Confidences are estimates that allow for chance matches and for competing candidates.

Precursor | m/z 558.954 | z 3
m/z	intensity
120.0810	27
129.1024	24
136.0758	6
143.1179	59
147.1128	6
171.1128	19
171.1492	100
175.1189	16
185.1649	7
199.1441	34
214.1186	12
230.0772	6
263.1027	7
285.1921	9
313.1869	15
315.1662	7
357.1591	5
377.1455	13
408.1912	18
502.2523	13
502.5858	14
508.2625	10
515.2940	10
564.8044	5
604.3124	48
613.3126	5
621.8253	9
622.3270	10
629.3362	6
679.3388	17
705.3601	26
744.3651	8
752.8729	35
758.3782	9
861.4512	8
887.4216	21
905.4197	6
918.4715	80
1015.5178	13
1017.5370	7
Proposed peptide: no confident match
Precursor neutral mass: 1673.840 Da

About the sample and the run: For digestion, trypsin was used. The fragmentation method was HCD, and the measurements were made on Q Exactive.